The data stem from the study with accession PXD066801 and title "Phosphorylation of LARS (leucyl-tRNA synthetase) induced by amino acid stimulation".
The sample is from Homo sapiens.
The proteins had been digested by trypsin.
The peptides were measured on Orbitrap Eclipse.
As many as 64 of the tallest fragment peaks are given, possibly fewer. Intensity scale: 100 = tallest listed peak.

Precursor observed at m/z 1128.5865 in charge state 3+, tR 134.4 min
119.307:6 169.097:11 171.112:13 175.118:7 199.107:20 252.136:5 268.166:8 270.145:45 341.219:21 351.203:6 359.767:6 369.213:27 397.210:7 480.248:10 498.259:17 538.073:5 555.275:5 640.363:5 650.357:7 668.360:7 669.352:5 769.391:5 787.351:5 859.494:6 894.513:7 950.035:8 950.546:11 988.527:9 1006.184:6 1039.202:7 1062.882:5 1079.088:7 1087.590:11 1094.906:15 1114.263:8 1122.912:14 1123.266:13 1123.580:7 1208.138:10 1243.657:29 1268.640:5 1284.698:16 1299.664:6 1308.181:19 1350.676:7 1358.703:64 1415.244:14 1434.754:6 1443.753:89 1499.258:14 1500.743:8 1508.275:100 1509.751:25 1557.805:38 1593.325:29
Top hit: TPAVEGLTEAEEEELRAELTKVEEEIVTLR, probability 0.99
Mods: none; Elemental formula: C145H243N37O55; Theoretical neutral mass: 3382.7355 Da; Intensity explained: 82%; Cleavages seen: 16 of 29; Protein match: Tumor protein D54 (TPD52L2, O43399); Residues: 35-64; Order not fixed by the main ion series: L15-K21, E24-L29
Peak labels: 169.10 -> PA internal, 171.11 -> a2+, 175.12 -> y1+, 199.11 -> b2+, 252.14 -> b3-H2O+, 268.17 -> PAV internal, 270.15 -> b3+, 341.22 -> a4+, 351.20 -> b4-H2O+, 369.21 -> b4+, 397.21 -> PAVE internal, 480.25 -> b5-H2O+, 498.26 -> b5+, 555.28 -> b6+, 640.36 -> a7+, 650.36 -> b7-H2O+, 668.36 -> b7+, 859.49 -> y7+, 950.04 -> y16++, 988.53 -> y8+, 1079.09 -> y18++, 1087.59 -> y9+, 1094.91 -> y29+++, 1122.91 -> precursor-NH3+++, 1208.14 -> y20++, 1243.66 -> y21++, 1299.66 -> y22-NH3++, 1308.18 -> y22++, 1358.70 -> y23++, 1415.24 -> y24++, 1434.75 -> y25-H2O++, 1443.75 -> y25++, 1499.26 -> y26-H2O++, 1508.28 -> y26++, 1557.81 -> y27++, 1593.33 -> y28++